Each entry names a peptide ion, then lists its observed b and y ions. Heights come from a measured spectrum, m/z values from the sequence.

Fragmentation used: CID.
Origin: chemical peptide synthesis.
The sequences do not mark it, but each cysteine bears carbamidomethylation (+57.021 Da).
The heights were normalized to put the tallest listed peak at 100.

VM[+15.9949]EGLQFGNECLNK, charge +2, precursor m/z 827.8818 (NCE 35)
BEGIN PEAKS
247.11 -> I=3 <b2>
261.16 -> I=5 <y2>
374.24 -> I=4 <y3>
376.15 -> I=6 <b3>
417.69 -> I=1 <y7^2>
433.18 -> I=4 <b4>
491.23 -> I=1 <y8^2>
534.27 -> I=19 <y4>
546.26 -> I=14 <b5>
555.26 -> I=1 <y9^2>
640.31 -> I=1 <y11^2>
663.31 -> I=11 <y5>
674.32 -> I=24 <b6>
704.83 -> I=11 <y12^2>
777.36 -> I=13 <y6>
778.35 -> I=16 <y13^2>
821.39 -> I=1 <b7>
834.38 -> I=37 <y7>
878.41 -> I=3 <b8>
981.45 -> I=100 <y8>
992.45 -> I=5 <b9>
1109.50 -> I=48 <y9>
1121.49 -> I=10 <b10>
1222.59 -> I=9 <y10>
1279.61 -> I=21 <y11>
1281.52 -> I=5 <b11>
1394.61 -> I=9 <b12>
1408.65 -> I=35 <y12>
1508.65 -> I=7 <b13>
1555.69 -> I=1 <y13>
END PEAKS

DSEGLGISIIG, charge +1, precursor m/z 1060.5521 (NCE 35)
BEGIN PEAKS
389.13 -> I=1 <b4>
389.24 -> I=1 <y4>
502.21 -> I=2 <b5>
502.32 -> I=2 <y5>
559.24 -> I=4 <b6>
559.34 -> I=4 <y6>
672.32 -> I=34 <b7>
672.43 -> I=34 <y7>
729.45 -> I=5 <y8>
759.35 -> I=9 <b8>
858.49 -> I=2 <y9>
872.44 -> I=40 <b9>
945.53 -> I=1 <y10>
985.52 -> I=100 <b10>
END PEAKS

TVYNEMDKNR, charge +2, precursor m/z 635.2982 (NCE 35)
BEGIN PEAKS
201.12 -> I=3 <b2>
289.16 -> I=3 <y2>
332.17 -> I=1 <y5^2>
364.19 -> I=1 <b3>
396.69 -> I=1 <y6^2>
417.26 -> I=28 <y3>
453.71 -> I=7 <y7^2>
478.23 -> I=1 <b4>
491.22 -> I=1 <b8^2>
532.28 -> I=7 <y4>
535.24 -> I=100 <y8^2>
548.24 -> I=1 <b9^2>
584.77 -> I=7 <y9^2>
607.27 -> I=4 <b5>
663.32 -> I=14 <y5>
738.31 -> I=1 <b6>
792.37 -> I=11 <y6>
853.34 -> I=9 <b7>
906.41 -> I=17 <y7>
981.43 -> I=1 <b8>
1069.47 -> I=25 <y8>
1095.48 -> I=2 <b9>
1168.54 -> I=1 <y9>
END PEAKS

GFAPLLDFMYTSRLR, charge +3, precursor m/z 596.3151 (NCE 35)
BEGIN PEAKS
175.12 -> I=1 <y1>
205.10 -> I=6 <b2>
266.17 -> I=1 <y4^2>
276.13 -> I=7 <b3>
288.20 -> I=1 <y2>
316.70 -> I=1 <y5^2>
373.19 -> I=1 <b4>
398.23 -> I=1 <y6^2>
444.30 -> I=1 <y3>
486.27 -> I=2 <b5>
537.28 -> I=4 <y8^2>
651.34 -> I=4 <y10^2>
707.88 -> I=3 <y11^2>
714.38 -> I=2 <b7>
750.37 -> I=2 <b13^2>
756.41 -> I=100 <y12^2>
791.92 -> I=28 <y13^2>
795.45 -> I=1 <y6>
806.91 -> I=1 <b14^2>
861.45 -> I=1 <b8>
865.46 -> I=1 <y14^2>
926.49 -> I=1 <y7>
992.49 -> I=1 <b9>
1073.56 -> I=1 <y8>
1256.60 -> I=1 <b11>
1301.67 -> I=1 <y10>
END PEAKS

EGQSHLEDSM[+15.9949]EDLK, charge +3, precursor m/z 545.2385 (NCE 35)
BEGIN PEAKS
187.07 -> I=1 <b2>
188.12 -> I=1 <y3^2>
252.64 -> I=1 <y4^2>
260.20 -> I=37 <y2>
315.13 -> I=2 <b3>
326.15 -> I=9 <y5^2>
326.66 -> I=9 <b6^2>
369.67 -> I=44 <y6^2>
375.22 -> I=11 <y3>
391.18 -> I=4 <b7^2>
402.16 -> I=1 <b4>
427.18 -> I=60 <y7^2>
448.69 -> I=3 <b8^2>
491.71 -> I=12 <y8^2>
492.21 -> I=12 <b9^2>
504.27 -> I=49 <y4>
539.22 -> I=6 <b5>
548.25 -> I=3 <y9^2>
565.72 -> I=2 <b10^2>
616.78 -> I=33 <y10^2>
630.25 -> I=2 <b11^2>
651.30 -> I=62 <y5>
652.30 -> I=17 <b6>
660.29 -> I=91 <y11^2>
687.76 -> I=26 <b12^2>
724.32 -> I=8 <y12^2>
738.33 -> I=37 <y6>
744.30 -> I=8 <b13^2>
752.83 -> I=3 <y13^2>
781.35 -> I=1 <b7>
853.36 -> I=100 <y7>
896.37 -> I=1 <b8>
982.40 -> I=3 <y8>
983.41 -> I=1 <b9>
1095.49 -> I=1 <y9>
END PEAKS